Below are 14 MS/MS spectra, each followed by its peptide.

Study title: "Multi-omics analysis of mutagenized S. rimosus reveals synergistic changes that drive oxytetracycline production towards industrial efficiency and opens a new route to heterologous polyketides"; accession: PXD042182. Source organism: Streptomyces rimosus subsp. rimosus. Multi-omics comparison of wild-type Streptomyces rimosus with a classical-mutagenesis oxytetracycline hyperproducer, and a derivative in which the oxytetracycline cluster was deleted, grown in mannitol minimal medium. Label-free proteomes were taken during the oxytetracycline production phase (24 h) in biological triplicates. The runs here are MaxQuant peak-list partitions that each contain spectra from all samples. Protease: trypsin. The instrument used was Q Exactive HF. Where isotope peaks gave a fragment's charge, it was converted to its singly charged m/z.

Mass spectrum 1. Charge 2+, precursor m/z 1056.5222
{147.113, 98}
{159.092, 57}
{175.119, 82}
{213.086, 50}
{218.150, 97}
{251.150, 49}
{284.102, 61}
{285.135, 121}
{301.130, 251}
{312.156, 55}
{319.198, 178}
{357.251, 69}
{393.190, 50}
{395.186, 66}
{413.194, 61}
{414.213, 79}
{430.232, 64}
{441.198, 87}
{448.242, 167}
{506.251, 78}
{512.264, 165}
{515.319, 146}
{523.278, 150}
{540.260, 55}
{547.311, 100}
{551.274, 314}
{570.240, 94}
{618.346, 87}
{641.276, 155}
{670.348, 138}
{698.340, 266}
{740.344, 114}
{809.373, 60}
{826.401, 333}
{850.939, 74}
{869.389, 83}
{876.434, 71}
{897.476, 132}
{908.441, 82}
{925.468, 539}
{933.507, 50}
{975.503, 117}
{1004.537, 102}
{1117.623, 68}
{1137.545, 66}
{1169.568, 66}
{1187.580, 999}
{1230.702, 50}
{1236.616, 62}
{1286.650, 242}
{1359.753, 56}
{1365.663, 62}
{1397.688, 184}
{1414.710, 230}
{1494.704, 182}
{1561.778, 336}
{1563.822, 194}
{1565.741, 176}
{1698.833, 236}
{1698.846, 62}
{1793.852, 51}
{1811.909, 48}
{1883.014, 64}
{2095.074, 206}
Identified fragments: y1 +K = 147.11 | y2 +A = 218.15 | y3 +T = 319.20 | y4 +E = 448.24 | y5 +V = 547.31 | y6 +A = 618.35 | y8 +EE = 876.43 | y9 +V = 975.50 | y11 +PD = 1187.58 | y12 +V = 1286.65 | y13 +Q = 1414.71 | y14 +F = 1561.78 | y15 +H = 1698.83 | y16 +I = 1811.91 | b2 +WN = 301.13 | b3 +I = 414.21 | b4 +H = 551.27 | b5 +F = 698.34 | b6 +Q = 826.40 | b7 +V = 925.47 | b9 +PD = 1137.55 | b10 +V = 1236.62 | b11 +E = 1365.66 | b12 +E = 1494.70 | b13 +A = 1565.74 | b15 +VE = 1793.85 | y4-18 = 430.23 | y11-18 = 1169.57 | y13-17 = 1397.69 | b2-17 = 284.10 | b6-17 = 809.37 | b7-17 = 908.44 | a4 = 523.28 | a5 = 670.35 | a7 = 897.48 | int(PD) = 213.09 | int(IH) = 251.15 | int(HF) = 285.14 | int(VPD) = 312.16 | int(HFQ) = 413.19 | int(PDVE) = 441.20 | int(NIHF) = 512.26 | int(PDVEE) = 570.24 | int(PDVEEA) = 641.28 | imm W = 159.09
Proposed peptides:
1. WNIHFQVPDVEEAVETAK [almost certain, 99%]
Protein match: 27 kDa antigen Cfp30B (SRIMR7_36310, A0ABY3ZE21)
Stretches of unproven order: W1-N2, P8-D9

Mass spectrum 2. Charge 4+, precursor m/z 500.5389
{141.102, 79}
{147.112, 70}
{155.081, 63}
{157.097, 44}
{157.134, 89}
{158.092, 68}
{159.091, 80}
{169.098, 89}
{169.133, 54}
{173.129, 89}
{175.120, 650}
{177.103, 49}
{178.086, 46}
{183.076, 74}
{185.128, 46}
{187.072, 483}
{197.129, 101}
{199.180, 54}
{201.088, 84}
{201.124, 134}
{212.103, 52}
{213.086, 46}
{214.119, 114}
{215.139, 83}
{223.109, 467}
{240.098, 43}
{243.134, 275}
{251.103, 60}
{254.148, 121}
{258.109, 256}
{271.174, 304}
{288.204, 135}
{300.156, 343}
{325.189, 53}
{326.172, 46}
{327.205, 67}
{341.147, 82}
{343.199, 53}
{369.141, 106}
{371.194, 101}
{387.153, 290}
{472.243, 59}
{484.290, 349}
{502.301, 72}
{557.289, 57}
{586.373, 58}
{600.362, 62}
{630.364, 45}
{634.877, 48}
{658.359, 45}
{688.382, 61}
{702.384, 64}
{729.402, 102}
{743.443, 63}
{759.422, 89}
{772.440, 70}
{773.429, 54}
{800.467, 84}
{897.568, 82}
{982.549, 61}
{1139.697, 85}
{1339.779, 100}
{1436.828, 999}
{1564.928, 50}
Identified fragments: y1 +R = 175.12 | y8 = 897.57 | y10 +EL = 1139.70 | y11^2+ +E = 634.88 | y12 +A = 1339.78 | y13 +P = 1436.83 | y14 +K = 1564.93 | b2 +SY = 251.10 | y1-17 = 158.09 | a2 = 223.11
Proposed peptides:
1. SYALKPAEELATVVVRPR [highly likely, 90%]
Protein match: Malate synthase (aceB2, A0ABY3YWN8)
Stretches of unproven order: S1-Y2, A3-L4, E9-L10, A11-P17

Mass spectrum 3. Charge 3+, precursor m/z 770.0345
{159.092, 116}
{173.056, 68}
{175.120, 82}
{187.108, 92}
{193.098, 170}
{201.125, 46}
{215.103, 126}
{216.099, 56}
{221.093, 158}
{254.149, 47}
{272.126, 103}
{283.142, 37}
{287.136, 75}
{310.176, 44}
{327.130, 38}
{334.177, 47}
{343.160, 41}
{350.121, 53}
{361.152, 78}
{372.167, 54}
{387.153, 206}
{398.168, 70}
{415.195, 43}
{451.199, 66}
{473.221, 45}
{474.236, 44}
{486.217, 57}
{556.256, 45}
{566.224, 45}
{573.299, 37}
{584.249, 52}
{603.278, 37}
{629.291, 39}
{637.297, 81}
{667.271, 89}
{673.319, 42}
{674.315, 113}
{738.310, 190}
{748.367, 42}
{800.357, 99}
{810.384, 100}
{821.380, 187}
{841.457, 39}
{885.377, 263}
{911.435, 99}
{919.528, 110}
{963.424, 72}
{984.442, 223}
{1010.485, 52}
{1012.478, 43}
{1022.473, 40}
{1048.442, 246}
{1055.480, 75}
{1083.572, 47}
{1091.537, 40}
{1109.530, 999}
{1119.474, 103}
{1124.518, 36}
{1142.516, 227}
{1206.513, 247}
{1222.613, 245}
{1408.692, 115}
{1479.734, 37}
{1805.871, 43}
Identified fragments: y2 +YK = 310.18 | y5 +AEY = 673.32 | y6 +H = 810.38 | y7 +T = 911.44 | y8 +T = 1012.48 | y9 +P = 1109.53 | y10 +L = 1222.61 | y11 +W = 1408.69 | y12 +A = 1479.73 | b2 +GD = 173.06 | b3 +V = 272.13 | b4 +D = 387.15 | b5 +V = 486.22 | y15-17 = 1805.87 | y17-17^2+ = 1010.49 | int(TNA) = 287.14 | int(DVQ) = 343.16 | int(NAW) = 372.17 | int(QTNA) = 415.20 | int(PTTHAE) = 637.30 | imm W = 159.09
Proposed peptides:
1. GDVDVQTNAWLPTTHAEYYK [almost certain, 99%]
Protein match: Glycine betaine transport system permease protein OpuAB (opuAB2, A0ABY3Z9T1)
Stretches of unproven order: G1-D2, Q6-N8, A16-Y18, Y19-K20

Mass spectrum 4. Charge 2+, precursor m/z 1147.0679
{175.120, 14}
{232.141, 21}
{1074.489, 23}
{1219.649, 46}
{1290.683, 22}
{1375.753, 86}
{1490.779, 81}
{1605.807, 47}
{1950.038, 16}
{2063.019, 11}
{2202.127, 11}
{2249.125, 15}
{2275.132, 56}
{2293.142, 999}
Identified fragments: y1 +R = 175.12 | y2 +G = 232.14 | y11 = 1219.65 | y12 +R = 1375.75 | y13 +D = 1490.78 | y14 +D = 1605.81 | b9 = 1074.49 | p = 2293.14
Proposed peptides:
1. VTLC(cam)VDDDRPPFSFAIVEGR [highly likely, 90%]
Protein match: Pyridoxamine 5'-phosphate oxidase (SRIMR7_04635, A0ABY3YYT2)
Stretches of unproven order: V1-D6, P10-E18

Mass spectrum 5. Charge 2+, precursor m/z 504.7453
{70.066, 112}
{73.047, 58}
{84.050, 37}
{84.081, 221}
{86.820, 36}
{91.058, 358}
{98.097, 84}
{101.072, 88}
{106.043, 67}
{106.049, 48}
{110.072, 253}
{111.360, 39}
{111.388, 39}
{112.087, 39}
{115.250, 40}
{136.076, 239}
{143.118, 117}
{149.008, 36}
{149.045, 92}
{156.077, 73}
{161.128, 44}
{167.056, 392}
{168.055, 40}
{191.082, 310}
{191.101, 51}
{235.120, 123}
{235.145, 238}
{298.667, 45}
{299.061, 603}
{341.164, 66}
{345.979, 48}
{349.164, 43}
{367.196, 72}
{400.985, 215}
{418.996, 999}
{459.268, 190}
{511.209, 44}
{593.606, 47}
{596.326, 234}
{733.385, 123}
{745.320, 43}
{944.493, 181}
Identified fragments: y5 = 459.27 | y6 +H = 596.33 | y6^2+ = 298.67 | y7 +H = 733.39 | y7^2+ = 367.20 | b3-64 = 349.16 | imm Q = 101.07 | imm H = 110.07 | imm R-17 = 112.09
Proposed peptides:
1. M(ox)QHHGLGGR [highly likely, 90%]
Protein match: Acetyltransferase (SRIMR7_33955, A0ABY3ZAI7)
Stretches of unproven order: M1-Q2, G5-R9

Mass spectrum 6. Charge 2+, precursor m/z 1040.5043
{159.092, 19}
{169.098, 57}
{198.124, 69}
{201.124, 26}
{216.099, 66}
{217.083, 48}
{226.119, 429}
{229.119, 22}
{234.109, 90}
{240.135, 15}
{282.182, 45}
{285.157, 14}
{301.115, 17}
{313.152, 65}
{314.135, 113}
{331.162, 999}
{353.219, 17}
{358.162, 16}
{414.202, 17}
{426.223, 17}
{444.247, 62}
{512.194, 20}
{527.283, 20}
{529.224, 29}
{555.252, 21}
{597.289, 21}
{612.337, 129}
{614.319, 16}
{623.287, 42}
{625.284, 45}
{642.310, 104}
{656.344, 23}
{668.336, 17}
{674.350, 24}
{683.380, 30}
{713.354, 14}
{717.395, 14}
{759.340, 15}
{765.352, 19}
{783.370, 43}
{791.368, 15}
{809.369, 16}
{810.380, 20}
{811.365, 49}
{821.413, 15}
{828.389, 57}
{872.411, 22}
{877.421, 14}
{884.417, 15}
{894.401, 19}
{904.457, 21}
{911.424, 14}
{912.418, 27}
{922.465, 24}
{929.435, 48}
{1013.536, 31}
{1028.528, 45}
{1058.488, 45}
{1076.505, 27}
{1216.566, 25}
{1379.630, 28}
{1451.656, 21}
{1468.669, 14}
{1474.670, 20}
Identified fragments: y2 +QS = 234.11 | y3 +P = 331.16 | y4 +L = 444.25 | y6 +PA = 612.34 | y7 +A = 683.38 | b2 +DL = 229.12 | b3 +E = 358.16 | b5 +GN = 529.22 | b6 +L = 642.31 | b7 +W = 828.39 | b8 +T = 929.44 | b9 +F = 1076.51 | b13 = 1468.67 | y2-18 = 216.10 | y2-17 = 217.08 | y3-18 = 313.15 | y3-17 = 314.14 | b6-17 = 625.28 | b7-18 = 810.38 | b7-17 = 811.37 | b8-18 = 911.42 | b8-17 = 912.42 | b9-18 = 1058.49 | b11-18 = 1216.57 | b12-18 = 1379.63 | b13-17 = 1451.66 | a2 = 201.12 | a6 = 614.32 | int(AP) = 169.10 | int(PQ-28) = 198.12 | int(PQ) = 226.12 | int(APA) = 240.14 | int(PAL) = 282.18 | int(GNL) = 285.16 | int(EGN) = 301.12 | int(APAL) = 353.22 | int(LEGN) = 414.20 | imm W = 159.09
Proposed peptides:
1. DLEGNLWTFGTYAPALPQS [almost certain, 99%]
Protein match: Glyoxalase-like domain protein (SRIMR7_31870, A0ABY3Z9H8)
Stretches of unproven order: D1-L2, G4-N5, G10-Y12, P14-A15, Q18-S19

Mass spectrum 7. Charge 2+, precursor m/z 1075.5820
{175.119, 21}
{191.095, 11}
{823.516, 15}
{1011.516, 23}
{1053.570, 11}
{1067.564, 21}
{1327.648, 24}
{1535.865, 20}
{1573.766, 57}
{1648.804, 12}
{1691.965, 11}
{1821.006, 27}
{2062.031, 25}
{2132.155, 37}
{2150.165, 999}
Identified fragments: y1 +R = 175.12 | y7 = 823.52 | y15 = 1535.87 | y16 +R = 1691.97 | y17 +E = 1821.01 | b13 = 1327.65 | p = 2150.17
Proposed peptides:
1. VTEERPGALATSDLLLHTAR [highly likely, 90%]
Protein match: Enhanced intracellular survival protein (eis2, A0ABY3Z106)
Stretches of unproven order: V1-E3, P6-D13, L14-A19

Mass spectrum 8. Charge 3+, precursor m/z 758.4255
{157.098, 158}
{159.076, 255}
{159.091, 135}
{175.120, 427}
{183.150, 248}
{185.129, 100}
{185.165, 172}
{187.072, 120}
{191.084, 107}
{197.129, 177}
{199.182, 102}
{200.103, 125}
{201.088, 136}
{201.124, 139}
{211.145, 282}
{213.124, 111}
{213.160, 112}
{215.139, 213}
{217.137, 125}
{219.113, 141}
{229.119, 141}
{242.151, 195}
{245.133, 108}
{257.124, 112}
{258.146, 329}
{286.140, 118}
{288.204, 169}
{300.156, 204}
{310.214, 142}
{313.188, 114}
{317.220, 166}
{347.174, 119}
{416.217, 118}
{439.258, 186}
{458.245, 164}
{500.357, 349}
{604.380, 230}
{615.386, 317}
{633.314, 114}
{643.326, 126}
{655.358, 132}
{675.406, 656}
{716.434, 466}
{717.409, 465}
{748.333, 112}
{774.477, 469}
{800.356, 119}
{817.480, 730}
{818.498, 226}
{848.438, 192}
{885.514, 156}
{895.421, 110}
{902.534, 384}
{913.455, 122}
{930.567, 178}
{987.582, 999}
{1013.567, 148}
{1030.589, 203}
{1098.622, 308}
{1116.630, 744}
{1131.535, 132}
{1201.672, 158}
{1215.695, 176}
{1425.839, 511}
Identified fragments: y1 +R = 175.12 | y2 +L = 288.20 | y4 +LV = 500.36 | y5 +D = 615.39 | y6 +T = 716.43 | y7 +T = 817.48 | y8 +L = 930.57 | y9 +G = 987.58 | y10 +E = 1116.63 | y11 +V = 1215.70 | y13 +PL = 1425.84 | b2 +SA = 159.08 | b3 +V = 258.15 | b8 = 848.44 | y10-18 = 1098.62 | b5-18 = 458.25 | int(PL-28) = 183.15 | int(LV-28) = 185.17 | int(EG) = 187.07 | int(LT-18) = 197.13 | int(AQ) = 200.10 | int(VE-28) = 201.12 | int(PL) = 211.15 | int(LV) = 213.16 | int(LT) = 215.14 | int(LM-28) = 217.14 | int(FA) = 219.11 | int(VE) = 229.12 | int(QL) = 242.15 | int(LM) = 245.13 | int(VEG) = 286.14 | int(EGL) = 300.16 | int(PLV) = 310.21 | int(AQL) = 313.19 | int(FAQ) = 347.17 | int(PLVE) = 439.26
Proposed peptides:
1. SAVFAQLMPLVEGLTTDLVLR [almost certain, 99%]
Protein match: Carboxymethylenebutenolidase (clcD, A0ABY3YT36)
Stretches of unproven order: S1-A2, F4-M8, P9-L10, L18-V19

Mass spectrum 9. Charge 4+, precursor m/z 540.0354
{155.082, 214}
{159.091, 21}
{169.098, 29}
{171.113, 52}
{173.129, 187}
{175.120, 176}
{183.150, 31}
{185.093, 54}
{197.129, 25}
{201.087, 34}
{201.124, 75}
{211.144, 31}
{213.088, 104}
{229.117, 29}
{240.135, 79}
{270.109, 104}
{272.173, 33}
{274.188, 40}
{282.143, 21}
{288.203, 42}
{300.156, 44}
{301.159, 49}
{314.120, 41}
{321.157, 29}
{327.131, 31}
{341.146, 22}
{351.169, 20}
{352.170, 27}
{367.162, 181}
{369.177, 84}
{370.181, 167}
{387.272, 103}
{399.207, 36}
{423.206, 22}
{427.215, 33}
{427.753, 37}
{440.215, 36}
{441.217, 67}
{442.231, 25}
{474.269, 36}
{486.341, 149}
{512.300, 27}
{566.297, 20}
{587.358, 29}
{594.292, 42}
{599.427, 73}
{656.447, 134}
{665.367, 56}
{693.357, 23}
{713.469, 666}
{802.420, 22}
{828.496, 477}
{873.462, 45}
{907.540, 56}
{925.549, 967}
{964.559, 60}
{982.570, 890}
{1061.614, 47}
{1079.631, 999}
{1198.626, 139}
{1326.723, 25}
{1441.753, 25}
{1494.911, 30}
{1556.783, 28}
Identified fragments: y1 +R = 175.12 | y2 +L = 288.20 | y5 +DVY = 665.37 | y6 +H = 802.42 | y7 +A = 873.46 | y10 +PLD = 1198.63 | y11 +K = 1326.72 | y12 +D = 1441.75 | y13 +D = 1556.78 | b2 +TV = 201.12 | a2 = 173.13
Proposed peptides:
1. TVISSLDDKPLDAHDVYLR [highly likely, 90%]
Protein match: 2,3,4,5-tetrahydropyridine-2,6-dicarboxylate N-succinyltransferase (dapD, A0ABY3Z979)
Stretches of unproven order: T1-V2, I3-L6, P10-D12, D15-Y17

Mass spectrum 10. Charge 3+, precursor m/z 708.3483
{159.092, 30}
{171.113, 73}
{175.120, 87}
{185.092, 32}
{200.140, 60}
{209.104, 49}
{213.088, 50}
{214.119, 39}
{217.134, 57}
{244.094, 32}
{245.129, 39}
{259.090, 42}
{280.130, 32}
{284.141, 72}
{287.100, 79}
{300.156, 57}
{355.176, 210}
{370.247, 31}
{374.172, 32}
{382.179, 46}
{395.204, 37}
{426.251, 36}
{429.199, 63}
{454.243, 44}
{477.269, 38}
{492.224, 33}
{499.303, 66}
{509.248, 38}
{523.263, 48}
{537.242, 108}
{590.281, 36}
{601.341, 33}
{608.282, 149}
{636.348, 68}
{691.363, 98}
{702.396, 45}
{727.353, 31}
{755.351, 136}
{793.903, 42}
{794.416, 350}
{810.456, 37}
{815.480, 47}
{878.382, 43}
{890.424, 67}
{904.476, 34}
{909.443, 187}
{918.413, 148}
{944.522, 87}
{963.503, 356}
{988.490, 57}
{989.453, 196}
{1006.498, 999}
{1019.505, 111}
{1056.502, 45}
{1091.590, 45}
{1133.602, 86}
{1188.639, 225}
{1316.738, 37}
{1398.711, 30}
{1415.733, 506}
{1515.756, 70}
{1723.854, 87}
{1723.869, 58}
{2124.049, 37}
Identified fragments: y1 +R = 175.12 | y3 +YG = 395.20 | y4 +Q = 523.26 | y5 +L = 636.35 | y7 +GT = 794.42 | y8 +D = 909.44 | y9 +P = 1006.50 | y13 = 1515.76 | y14^2+ +A = 793.90 | y15 +H = 1723.85 | b3 +DGN = 287.10 | b5 +LH = 537.24 | b6 +A = 608.28 | b7 +F = 755.35 | b8 +Y = 918.41 | b9 +A = 989.45 | y9-18 = 988.49 | a5 = 509.25 | a7 = 727.35 | int(PD-28) = 185.09 | int(AK) = 200.14 | int(HA) = 209.10 | int(PD) = 213.09 | int(AFY) = 382.18
Proposed peptides:
1. DGNLHAFYAKPDGTLQYGR [almost certain, 99%]
Stretches of unproven order: D1-N3, G13-T14, Y17-G18

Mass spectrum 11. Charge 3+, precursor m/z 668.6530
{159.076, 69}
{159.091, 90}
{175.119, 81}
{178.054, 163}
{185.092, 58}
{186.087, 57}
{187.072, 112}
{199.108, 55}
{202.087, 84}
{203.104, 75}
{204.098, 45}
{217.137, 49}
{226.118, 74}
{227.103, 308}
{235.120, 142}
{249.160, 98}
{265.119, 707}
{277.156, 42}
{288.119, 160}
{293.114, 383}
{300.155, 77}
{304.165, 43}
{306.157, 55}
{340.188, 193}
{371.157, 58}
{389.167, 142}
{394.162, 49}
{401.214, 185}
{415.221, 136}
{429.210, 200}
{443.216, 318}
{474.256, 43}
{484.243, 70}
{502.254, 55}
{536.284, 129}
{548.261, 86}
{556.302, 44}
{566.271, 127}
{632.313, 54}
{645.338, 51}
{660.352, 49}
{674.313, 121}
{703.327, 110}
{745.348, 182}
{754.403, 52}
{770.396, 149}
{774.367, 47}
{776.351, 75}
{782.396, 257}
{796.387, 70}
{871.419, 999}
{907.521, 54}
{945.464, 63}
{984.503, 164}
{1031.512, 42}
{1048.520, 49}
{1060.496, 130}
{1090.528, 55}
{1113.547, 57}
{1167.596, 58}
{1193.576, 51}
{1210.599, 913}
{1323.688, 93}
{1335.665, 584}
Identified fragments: y2 +QG = 204.10 | y4 +PQ = 429.21 | y5 +H = 566.27 | y6 +H = 703.33 | y7 +A = 774.37 | y8 +P = 871.42 | y9 +I = 984.50 | y10 +E = 1113.55 | y11 +P = 1210.60 | y12 +L = 1323.69 | b2 +YE = 293.11 | b3 +T = 394.16 | y2-18 = 186.09 | y2-17 = 187.07 | y9-17^2+ = 484.24 | y11-17 = 1193.58 | b7-18 = 776.35 | a2 = 265.12 | int(TG) = 159.08 | int(TT-18) = 185.09 | int(PE-28) = 199.11 | int(TT) = 203.10 | int(PQ) = 226.12 | int(PE) = 227.10 | int(HP) = 235.12 | int(TGE) = 288.12 | int(GEL) = 300.16 | int(PAH) = 306.16 | int(ELP) = 340.19 | int(ETTG) = 389.17 | int(PAHH) = 443.22 | int(PEIPAH) = 645.34
Proposed peptides:
1. YETTGELPEIPAHHPQQG [almost certain, 99%]
Protein match: Ribose-5-phosphate isomerase B (rpiB2, A0ABY3Z6P0)
Stretches of unproven order: Y1-E2, T4-E6, P15-Q16, Q17-G18

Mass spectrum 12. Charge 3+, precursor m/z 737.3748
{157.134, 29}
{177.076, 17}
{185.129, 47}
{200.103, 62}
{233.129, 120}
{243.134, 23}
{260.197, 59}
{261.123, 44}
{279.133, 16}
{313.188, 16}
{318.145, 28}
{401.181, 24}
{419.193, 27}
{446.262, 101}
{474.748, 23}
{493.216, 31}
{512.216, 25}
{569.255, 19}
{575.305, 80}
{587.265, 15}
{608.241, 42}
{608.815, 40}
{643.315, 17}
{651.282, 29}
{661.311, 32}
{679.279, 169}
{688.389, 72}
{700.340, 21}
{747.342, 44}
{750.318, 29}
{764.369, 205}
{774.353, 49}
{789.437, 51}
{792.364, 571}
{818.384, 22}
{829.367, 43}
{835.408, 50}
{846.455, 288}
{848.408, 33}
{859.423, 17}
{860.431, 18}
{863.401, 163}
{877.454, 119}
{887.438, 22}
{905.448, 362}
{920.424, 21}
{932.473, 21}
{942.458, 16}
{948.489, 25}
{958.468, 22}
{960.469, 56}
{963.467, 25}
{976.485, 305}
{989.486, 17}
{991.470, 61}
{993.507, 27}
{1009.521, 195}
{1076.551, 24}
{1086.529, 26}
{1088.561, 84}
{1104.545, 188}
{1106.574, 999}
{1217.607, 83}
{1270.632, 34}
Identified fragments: y2 +IK = 260.20 | y4 +GE = 446.26 | y5 +E = 575.31 | y6 +L = 688.39 | y7 +T = 789.44 | y8 +G = 846.46 | y9 +Y = 1009.52 | y10 +P = 1106.57 | b6 = 493.22 | b7 +D = 608.24 | b8 +A = 679.28 | b9 +I = 792.36 | b10 +L = 905.45 | b11 +A = 976.49 | b12 +Q = 1104.55 | y10-18 = 1088.56 | y11-17 = 1217.61 | y11-18^2+ = 608.82 | b9-18 = 774.35 | b10-18 = 887.44 | b11-18 = 958.47 | b12-18 = 1086.53 | a8 = 651.28 | a9 = 764.37 | a10 = 877.45 | a11 = 948.49 | a12 = 1076.55 | int(AI-28) = 157.13 | int(AI) = 185.13 | int(AQ) = 200.10 | int(PY-28) = 233.13 | int(LE) = 243.13 | int(PY) = 261.12 | int(LAQ) = 313.19 | int(PYG) = 318.15 | int(PYGT) = 419.19
Proposed peptides:
1. GGGPSHDAILAQPYGTLEGEIK [almost certain, 99%]
Protein match: Phosphoenolpyruvate carboxylase (ppc, A0ABY3Z4W4)
Stretches of unproven order: G1-H6, G19-E20, I21-K22

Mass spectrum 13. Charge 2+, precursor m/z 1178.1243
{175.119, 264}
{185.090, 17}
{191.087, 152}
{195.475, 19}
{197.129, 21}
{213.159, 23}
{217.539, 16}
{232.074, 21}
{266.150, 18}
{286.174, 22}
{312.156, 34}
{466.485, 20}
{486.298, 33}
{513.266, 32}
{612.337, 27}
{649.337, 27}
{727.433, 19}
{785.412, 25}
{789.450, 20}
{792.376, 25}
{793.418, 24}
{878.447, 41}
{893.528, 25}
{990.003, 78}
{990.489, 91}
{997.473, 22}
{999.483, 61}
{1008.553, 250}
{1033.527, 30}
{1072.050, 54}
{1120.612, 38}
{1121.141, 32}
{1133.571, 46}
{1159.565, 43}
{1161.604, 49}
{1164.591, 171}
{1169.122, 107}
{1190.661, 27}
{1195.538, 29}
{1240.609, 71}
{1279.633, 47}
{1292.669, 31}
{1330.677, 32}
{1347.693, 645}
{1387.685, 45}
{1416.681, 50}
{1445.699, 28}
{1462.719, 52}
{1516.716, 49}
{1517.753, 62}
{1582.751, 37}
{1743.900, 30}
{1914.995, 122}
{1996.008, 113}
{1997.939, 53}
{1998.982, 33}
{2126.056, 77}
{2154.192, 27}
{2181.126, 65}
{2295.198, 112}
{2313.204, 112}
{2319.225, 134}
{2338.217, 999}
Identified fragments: y1 +R = 175.12 | y8 = 878.45 | y12 = 1347.69 | y13 +D = 1462.72 | y18 = 1996.01 | y19^2+ +F = 1072.05 | b2 +IV = 213.16 | b8 = 893.53 | b9 +D = 1008.55 | b20 = 2181.13 | y13-17 = 1445.70 | y14-17 = 1582.75 | y18-17^2+ = 990.00 | y19-17 = 2126.06 | p-18^2+ = 1169.12 | int(PVSIHD) = 649.34
Proposed peptides:
1. IVFPVSIHDAQNRGQSFGQVR [highly likely, 90%]
Protein match: General stress protein 16U (yceD7, A0ABY3Z3W7)
Stretches of unproven order: I1-V2, P4-H8, A10-R13, G14-V20

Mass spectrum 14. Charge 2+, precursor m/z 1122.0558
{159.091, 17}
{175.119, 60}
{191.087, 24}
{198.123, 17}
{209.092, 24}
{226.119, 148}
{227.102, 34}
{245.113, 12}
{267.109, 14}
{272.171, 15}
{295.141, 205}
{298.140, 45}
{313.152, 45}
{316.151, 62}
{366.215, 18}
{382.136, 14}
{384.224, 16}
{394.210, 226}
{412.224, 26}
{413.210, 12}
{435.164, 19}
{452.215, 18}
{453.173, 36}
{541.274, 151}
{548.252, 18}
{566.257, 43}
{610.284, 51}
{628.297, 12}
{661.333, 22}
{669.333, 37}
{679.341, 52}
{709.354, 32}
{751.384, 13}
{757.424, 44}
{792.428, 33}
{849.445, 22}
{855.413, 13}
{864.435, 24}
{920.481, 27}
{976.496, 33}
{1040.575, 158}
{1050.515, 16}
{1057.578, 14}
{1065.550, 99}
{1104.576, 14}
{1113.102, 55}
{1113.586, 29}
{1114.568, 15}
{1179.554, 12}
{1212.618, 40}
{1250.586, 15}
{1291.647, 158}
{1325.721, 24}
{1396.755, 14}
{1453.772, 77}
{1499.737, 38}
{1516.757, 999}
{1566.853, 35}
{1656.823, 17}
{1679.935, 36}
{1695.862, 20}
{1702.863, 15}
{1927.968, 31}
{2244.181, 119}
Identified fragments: y1 +R = 175.12 | y5 = 541.27 | y6 +Q = 669.33 | y7 +W = 855.41 | y9 +PL = 1065.55 | y11 +PE = 1291.65 | y13 +PQ = 1516.76 | y17 = 1927.97 | b2 +(ac)-TT = 245.11 | b3 +A = 316.15 | b6 +PQS = 628.30 | b15 = 1702.86 | y13-17 = 1499.74 | b2-18 = 227.10 | b3-18 = 298.14 | b6-18 = 610.28 | b7-18 = 709.35 | int(PQ-28) = 198.12 | int(PQ) = 226.12 | int(PQS-18) = 295.14 | int(PQS) = 313.15 | int(PQPE) = 452.22 | int(PEPLWQ) = 751.38 | imm W = 159.09
Proposed peptides:
1. (ac)-TTAPQSVPQPEPLWQPGPDR [almost certain, 99%]
Protein match: Acetyl-coenzyme A synthetase (acsA4, A0ABY3ZBS0)
Stretches of unproven order: T1-T2, P4-S6, P8-Q9, P10-E11, P12-L13, P16-D19